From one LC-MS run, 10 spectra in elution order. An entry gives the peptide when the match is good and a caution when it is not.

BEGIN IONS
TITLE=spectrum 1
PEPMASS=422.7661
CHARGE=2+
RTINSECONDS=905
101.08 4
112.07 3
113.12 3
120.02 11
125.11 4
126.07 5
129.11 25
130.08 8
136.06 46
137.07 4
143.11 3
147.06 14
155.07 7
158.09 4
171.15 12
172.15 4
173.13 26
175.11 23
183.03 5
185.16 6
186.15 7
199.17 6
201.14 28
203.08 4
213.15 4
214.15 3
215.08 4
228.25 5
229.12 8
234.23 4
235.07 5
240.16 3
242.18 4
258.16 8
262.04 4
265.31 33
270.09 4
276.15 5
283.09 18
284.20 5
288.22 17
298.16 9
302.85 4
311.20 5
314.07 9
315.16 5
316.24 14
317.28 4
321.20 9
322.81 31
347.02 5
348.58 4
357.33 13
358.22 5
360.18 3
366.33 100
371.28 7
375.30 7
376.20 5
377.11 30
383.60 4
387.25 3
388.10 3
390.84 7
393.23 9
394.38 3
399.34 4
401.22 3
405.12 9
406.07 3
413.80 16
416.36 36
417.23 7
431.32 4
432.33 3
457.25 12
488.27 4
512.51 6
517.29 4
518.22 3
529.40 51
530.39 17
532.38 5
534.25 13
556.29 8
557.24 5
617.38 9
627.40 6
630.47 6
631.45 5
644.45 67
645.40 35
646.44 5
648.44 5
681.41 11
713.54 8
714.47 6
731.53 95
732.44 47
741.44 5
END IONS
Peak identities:
175.11  y(1) +R
416.36  y(3) +KI
529.40  y(4) +L
265.31  y(4)++
644.45  y(5) +D
322.81  y(5)++
731.53  y(6) +S
366.33  y(6)++
201.14  b(2) +LS
316.24  b(3) +D
158.09  y(1)-NH3
399.34  y(3)-NH3
627.40  y(5)-NH3
298.16  b(3)-H2O
173.13  a(2)
288.22  y(2) or a(3)
413.80  prec-H2O++
417.23  y(3) iso1
530.39  y(4) iso1
645.40  y(5) iso1
732.44  y(6) iso1
Candidates:
1) LSDLKIR - 80%
2) ISDLKIR - 15%
The sequence fits with Ile and with Leu.
Neutral mass: 843.518 Da

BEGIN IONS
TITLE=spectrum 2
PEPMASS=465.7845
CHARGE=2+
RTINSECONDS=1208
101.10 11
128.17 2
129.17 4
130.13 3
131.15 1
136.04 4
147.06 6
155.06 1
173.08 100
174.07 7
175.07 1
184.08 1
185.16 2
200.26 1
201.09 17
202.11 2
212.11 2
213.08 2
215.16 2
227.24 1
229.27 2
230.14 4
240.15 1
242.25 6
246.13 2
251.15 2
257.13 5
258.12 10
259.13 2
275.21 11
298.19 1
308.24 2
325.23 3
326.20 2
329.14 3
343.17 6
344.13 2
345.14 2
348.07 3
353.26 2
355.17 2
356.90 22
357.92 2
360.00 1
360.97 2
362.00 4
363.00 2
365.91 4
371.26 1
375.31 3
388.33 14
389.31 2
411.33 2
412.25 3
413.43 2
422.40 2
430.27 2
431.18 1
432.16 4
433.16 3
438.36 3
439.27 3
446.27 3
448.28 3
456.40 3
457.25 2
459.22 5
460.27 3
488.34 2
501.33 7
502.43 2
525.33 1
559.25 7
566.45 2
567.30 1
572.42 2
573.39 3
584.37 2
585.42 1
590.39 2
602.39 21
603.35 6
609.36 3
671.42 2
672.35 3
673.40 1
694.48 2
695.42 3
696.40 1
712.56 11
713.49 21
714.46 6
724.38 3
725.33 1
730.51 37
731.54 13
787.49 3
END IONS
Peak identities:
147.06  y(1) +K
275.21  y(2) +Q
388.33  y(3) +I
501.33  y(4) +I
602.39  y(5) +T
730.51  y(6) +Q
201.09  b(2) +SI
329.14  b(3) +Q
430.27  b(4) +T
257.13  y(2)-H2O
258.12  y(2)-NH3
584.37  y(5)-H2O
713.49  y(6)-NH3
356.90  y(6)-H2O++
412.25  b(4)-H2O
173.08  a(2)
389.31  y(3) iso1
502.43  y(4) iso1
603.35  y(5) iso1
714.46  y(6)-NH3 iso1
731.54  y(6) iso1
Candidates:
1) SIQTIIQK - 98%
Neutral mass: 929.554 Da
Order taken from the database: S1-I2

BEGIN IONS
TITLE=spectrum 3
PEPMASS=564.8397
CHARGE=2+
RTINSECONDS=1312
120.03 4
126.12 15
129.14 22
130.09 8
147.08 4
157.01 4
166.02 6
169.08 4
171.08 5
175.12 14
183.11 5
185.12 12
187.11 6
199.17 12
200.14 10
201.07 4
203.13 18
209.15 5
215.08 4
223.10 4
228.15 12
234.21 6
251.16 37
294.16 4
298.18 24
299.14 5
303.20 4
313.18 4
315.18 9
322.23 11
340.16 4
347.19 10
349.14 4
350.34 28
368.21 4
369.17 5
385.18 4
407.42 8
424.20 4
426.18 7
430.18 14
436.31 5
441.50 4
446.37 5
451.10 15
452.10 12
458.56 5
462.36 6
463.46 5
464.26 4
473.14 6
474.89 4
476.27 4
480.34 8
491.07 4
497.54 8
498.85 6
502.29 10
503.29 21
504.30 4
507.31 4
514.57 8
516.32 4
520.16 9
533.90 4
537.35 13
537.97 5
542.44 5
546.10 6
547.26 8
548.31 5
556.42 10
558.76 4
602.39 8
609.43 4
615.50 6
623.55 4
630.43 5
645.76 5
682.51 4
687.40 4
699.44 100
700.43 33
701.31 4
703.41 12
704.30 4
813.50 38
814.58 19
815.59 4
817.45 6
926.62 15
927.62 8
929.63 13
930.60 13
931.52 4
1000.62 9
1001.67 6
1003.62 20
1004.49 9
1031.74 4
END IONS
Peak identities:
175.12  y(1) +R
502.29  y(4) +TIL
615.50  y(5) +I
929.63  y(8) +DQA
1000.62  y(9) +A
315.18  b(3) +KAD
183.11  b(2)-NH3
298.18  b(3)-NH3
426.18  b(4)-NH3
609.43  b(6)-H2O
813.50  a(8)
926.62  a(9)
1001.67  y(9) iso1
Candidates:
1) KADQAITILR - 85%
2) something else - 15%
Neutral mass: 1127.665 Da
Order taken from the database: Q4-A5, T7-L9

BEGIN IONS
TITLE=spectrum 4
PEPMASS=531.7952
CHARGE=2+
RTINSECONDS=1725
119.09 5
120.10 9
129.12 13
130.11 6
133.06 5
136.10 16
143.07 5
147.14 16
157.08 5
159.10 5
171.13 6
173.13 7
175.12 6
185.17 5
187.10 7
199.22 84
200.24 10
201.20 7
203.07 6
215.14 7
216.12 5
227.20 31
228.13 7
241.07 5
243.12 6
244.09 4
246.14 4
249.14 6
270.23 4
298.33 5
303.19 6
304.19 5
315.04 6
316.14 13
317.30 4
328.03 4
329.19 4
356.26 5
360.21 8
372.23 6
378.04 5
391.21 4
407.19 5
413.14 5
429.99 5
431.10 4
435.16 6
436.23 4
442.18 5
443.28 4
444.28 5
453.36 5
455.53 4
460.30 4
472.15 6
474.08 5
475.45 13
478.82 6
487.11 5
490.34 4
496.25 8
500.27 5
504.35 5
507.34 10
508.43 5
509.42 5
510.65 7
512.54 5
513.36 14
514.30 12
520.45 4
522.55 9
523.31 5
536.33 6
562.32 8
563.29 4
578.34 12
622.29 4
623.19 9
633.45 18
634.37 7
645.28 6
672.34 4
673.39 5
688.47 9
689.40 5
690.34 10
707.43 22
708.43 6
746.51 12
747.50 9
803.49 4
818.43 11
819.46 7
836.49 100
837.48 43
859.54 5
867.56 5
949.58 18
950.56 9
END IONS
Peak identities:
147.14  y(1) +K
246.14  y(2) +V
360.21  y(3) +N
507.34  y(4) +F
578.34  y(5) +A
707.43  y(6) +E
836.49  y(7) +E
949.58  y(8) +I
475.45  y(8)++
227.20  b(2) +II
356.26  b(3) +E
129.12  y(1)-H2O
490.34  y(4)-NH3
690.34  y(6)-NH3
818.43  y(7)-H2O
199.22  a(2)
120.10  imm. F
708.43  y(6) iso1
837.48  y(7) iso1
950.56  y(8) iso1
Candidates:
1) IIEEAFNVK - 99%
Neutral mass: 1061.576 Da
Order taken from the database: none

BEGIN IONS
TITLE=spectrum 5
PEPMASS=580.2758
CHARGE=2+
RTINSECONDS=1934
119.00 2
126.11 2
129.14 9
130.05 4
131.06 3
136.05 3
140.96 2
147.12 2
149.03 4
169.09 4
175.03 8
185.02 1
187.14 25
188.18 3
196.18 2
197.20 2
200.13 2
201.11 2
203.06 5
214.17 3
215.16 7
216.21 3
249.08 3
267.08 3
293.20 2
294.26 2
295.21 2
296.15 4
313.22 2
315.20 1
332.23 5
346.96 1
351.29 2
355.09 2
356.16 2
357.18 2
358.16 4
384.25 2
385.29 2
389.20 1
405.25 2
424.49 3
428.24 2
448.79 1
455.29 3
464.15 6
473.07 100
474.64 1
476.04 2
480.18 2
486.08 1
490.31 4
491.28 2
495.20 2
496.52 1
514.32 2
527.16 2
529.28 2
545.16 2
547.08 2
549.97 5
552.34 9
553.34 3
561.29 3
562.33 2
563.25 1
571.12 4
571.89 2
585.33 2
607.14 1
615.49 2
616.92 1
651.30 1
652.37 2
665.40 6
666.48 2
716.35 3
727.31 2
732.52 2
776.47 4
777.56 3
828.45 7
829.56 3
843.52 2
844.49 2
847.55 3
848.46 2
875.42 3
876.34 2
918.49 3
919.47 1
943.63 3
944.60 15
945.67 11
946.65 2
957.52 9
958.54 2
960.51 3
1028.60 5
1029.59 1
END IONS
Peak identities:
552.34  y(4)
665.40  y(5) +I
957.52  y(7) +EY
1028.60  y(8) +A
203.06  b(2) +MA
332.23  b(3) +E
495.20  b(4) +Y
136.05  imm. Y
553.34  y(4) iso1
666.48  y(5) iso1
958.54  y(7) iso1
1029.59  y(8) iso1
Candidates:
1) MAEYIFTER - 90%
Neutral mass: 1158.537 Da
Order taken from the database: F6-R9

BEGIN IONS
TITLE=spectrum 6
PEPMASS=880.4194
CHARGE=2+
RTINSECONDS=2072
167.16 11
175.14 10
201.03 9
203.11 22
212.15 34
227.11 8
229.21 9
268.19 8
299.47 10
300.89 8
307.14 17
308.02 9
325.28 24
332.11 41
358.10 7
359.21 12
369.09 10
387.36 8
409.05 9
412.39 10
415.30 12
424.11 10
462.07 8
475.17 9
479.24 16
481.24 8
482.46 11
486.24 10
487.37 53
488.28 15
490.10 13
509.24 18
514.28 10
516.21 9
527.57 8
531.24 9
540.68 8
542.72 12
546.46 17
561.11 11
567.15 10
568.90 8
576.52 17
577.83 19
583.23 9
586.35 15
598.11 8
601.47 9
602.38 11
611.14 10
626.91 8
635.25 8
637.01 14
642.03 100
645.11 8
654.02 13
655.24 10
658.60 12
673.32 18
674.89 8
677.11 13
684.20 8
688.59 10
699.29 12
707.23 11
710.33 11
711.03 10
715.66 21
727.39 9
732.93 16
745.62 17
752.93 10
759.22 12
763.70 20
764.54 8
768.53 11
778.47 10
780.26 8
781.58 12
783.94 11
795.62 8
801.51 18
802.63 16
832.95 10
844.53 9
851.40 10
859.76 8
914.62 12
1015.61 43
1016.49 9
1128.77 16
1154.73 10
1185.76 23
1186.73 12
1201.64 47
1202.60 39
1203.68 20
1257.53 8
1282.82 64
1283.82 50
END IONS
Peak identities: none
Candidates: unidentified
Neutral mass: 1758.824 Da

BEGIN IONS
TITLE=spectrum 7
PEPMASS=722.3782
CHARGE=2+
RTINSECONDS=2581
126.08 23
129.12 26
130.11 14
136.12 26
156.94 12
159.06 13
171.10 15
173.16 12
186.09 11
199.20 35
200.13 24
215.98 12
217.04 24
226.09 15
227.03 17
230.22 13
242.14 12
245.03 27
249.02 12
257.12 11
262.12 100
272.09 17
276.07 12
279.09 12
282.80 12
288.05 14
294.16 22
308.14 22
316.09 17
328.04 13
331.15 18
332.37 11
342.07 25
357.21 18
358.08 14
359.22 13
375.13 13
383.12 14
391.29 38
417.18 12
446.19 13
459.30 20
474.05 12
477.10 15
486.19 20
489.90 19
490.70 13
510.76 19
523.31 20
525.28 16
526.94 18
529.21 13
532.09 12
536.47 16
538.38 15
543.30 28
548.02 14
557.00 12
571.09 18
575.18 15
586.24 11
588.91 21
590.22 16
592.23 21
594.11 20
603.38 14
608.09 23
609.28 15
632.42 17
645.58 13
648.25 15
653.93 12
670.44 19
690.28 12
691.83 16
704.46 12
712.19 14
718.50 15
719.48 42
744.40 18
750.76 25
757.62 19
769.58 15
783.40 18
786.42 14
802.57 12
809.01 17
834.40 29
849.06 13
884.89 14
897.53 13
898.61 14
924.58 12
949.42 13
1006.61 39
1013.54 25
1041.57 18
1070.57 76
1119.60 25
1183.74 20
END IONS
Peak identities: none
Candidates: unassigned
Neutral mass: 1442.742 Da

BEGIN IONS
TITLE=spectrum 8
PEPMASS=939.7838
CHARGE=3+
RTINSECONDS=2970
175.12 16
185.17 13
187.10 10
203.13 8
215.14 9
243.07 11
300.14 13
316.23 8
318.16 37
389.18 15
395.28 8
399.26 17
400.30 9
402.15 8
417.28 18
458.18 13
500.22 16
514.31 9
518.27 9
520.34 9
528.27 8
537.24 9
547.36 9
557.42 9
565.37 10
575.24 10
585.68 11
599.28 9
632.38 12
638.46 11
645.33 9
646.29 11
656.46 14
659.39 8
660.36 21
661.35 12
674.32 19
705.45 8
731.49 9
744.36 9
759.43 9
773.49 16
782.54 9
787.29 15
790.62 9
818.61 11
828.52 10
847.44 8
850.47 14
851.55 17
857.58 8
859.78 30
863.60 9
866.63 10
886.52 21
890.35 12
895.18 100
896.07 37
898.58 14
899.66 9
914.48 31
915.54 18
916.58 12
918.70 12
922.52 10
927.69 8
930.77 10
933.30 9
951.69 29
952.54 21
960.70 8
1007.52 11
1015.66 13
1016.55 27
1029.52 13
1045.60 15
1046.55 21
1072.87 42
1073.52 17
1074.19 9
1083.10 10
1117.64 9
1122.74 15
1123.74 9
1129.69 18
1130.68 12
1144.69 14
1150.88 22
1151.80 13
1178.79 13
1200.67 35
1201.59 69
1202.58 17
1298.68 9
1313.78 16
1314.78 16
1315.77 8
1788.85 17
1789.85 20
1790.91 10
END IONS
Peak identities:
395.28  y(3) +TM(+15.99)K
645.33  y(5) +HI
914.48  y(8) +PGD
1045.60  y(9) +M
1144.69  y(10) +V
638.46  y(11)++ +M
1788.85  y(16)
895.18  y(16)++
951.69  y(17)++ +I
1072.87  y(19)++ +IE
1150.88  y(21)++ +GV
1200.67  y(22)++ +T
203.13  b(2) +TT
318.16  b(3) +D
417.28  b(4) +V
518.27  b(5) +T
575.24  b(6) +G
674.32  b(7) +V
185.17  b(2)-H2O
300.14  b(3)-H2O
399.26  b(4)-H2O
500.22  b(5)-H2O
175.12  a(2)
759.43  a(8)
1029.52  b(10) or b(20)++
915.54  y(8) iso1
1789.85  y(16) iso1
Candidates:
1) TTDVTGVIEIPEGTEMVMPGDHITM(+15.99)K - 98%
Neutral mass: 2816.330 Da
Order taken from the database: I8-E9, P11-E15, P19-D21, H22-I23, T24-K26

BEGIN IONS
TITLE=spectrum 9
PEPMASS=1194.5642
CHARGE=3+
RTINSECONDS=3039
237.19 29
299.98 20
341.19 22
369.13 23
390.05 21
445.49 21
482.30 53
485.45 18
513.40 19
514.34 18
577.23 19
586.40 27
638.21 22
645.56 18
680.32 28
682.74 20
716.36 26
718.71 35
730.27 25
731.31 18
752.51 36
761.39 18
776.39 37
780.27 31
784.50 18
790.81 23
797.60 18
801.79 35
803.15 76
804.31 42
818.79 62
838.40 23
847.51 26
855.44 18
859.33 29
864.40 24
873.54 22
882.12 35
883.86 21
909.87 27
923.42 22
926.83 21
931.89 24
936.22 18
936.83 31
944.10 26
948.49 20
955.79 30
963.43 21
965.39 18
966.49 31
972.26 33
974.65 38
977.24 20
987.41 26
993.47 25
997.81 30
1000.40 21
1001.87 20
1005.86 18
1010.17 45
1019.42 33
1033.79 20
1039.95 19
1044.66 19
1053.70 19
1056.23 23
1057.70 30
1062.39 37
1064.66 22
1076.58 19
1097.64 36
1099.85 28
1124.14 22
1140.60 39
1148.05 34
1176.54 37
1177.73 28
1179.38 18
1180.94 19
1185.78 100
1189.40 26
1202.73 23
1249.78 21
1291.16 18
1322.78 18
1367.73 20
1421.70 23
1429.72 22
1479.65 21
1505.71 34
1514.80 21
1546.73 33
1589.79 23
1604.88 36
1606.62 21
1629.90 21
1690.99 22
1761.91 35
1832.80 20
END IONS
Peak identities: none
Candidates: no peptide assigned
Neutral mass: 3580.671 Da

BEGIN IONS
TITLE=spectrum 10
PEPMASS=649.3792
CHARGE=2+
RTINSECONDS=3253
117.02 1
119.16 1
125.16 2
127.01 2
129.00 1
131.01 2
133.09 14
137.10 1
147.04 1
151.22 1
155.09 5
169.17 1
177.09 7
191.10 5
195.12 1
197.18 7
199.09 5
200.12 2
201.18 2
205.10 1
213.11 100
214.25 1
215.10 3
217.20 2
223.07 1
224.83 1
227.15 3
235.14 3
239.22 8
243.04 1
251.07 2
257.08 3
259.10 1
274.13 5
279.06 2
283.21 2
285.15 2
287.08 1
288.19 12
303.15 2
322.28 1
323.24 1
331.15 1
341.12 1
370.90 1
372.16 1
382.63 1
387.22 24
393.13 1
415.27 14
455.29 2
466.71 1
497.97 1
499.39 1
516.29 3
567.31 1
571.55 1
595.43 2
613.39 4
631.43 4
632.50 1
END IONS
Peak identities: none
Candidates: none found
Neutral mass: 1296.744 Da

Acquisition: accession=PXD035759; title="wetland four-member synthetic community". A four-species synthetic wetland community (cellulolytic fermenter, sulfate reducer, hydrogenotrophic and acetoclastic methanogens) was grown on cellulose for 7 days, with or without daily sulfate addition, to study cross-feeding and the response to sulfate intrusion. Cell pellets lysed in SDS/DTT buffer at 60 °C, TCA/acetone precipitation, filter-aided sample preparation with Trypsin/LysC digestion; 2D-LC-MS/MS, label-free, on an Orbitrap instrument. Peptides were generated by digestion with trypsin. Acquired on LTQ Orbitrap Elite with HCD. Low-resolution MS/MS; allow 0.5 m/z on fragment masses.